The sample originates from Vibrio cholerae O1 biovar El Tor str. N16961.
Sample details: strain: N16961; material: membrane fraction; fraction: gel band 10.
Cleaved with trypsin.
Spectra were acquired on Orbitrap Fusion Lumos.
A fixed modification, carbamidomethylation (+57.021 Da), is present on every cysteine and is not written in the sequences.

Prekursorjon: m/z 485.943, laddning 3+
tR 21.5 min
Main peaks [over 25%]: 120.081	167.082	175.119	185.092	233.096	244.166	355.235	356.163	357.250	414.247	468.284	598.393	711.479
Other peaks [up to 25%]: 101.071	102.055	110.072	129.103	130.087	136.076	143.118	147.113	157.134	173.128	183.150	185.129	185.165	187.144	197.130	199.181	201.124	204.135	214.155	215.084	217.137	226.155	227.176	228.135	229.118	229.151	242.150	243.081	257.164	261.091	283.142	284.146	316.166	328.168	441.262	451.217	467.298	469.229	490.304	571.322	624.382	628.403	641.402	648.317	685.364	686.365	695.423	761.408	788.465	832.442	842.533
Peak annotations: b4 (414.247), y1-H2O (129.103), y1 (147.113), y6 (648.317), b6 (624.382), b7 (695.423), y1-NH3 (130.087), immonium E (102.055), y8 (832.442), y2 (204.135), y7 (761.408)
Best match: RGSLPIALSDLEGK, probability 90%
Modified residues: none; Elemental formula: C63H110N18O21; Share of listed intensity explained: 13%; Cleavages seen: 6 of 13; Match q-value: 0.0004; From protein: Aldehyde-alcohol dehydrogenase (VC_2033, Q9KQG5); Protein positions: 465-478; Species: Vibrio cholerae; Neutral mass: 1454.807 Da